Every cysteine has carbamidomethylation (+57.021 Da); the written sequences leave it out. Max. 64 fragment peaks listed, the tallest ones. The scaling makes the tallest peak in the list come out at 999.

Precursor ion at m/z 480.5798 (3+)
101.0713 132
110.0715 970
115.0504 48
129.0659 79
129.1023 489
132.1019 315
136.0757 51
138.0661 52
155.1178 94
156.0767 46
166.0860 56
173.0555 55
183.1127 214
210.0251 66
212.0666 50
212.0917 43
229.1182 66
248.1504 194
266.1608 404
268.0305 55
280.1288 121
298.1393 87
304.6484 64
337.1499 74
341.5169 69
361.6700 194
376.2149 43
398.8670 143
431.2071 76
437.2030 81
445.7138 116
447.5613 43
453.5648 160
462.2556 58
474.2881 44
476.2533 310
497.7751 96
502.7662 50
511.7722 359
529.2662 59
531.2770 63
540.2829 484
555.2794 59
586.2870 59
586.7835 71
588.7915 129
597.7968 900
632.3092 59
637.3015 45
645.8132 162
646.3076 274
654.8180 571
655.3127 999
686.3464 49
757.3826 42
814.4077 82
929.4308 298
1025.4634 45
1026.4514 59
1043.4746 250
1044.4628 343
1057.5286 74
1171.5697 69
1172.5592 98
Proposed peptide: HKSLERAEAGDNL
Chance of being right: 99%
Molecular formula: C59H98N20O22
Calculated mass: 1438.7165 Da
Intensity explained: 50%
Bonds covered: 7 of 12
Protein match: Elongation factor Tu, mitochondrial (TUFM, P49411)
Location: 313-325
Organism: Homo sapiens
Observed mass: 1438.718 Da
Stretches of unproven order: H1-K2, S3-R6, A7-E8
Assignments: 101.0713 [internal AG-CO] | 110.0715 [immonium H] | 129.0659 [internal AG] | 132.1019 [y1+] | 173.0555 [internal GD] | 229.1182 [y2-NH3+] | 248.1504 [b2-H2O+] | 266.1608 [b2+] | 376.2149 [b6++] | 476.2533 [b8++] | 502.7662 [b9-H2O++] | 511.7722 [b9++] | 531.2770 [b10-H2O++] | 540.2829 [b10++] | 588.7915 [b11-H2O++] | 597.7968 [b11++] | 645.8132 [b12-H2O++] | 646.3076 [b12-NH3++] | 654.8180 [b12++]

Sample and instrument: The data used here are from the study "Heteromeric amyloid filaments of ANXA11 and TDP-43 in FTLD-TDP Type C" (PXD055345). Organism(s): Homo sapiens. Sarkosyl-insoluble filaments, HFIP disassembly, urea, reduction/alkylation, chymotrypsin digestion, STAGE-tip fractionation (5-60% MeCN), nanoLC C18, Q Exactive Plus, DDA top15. The sample was digested using chymotrypsin. Setup: Q Exactive Plus, HCD.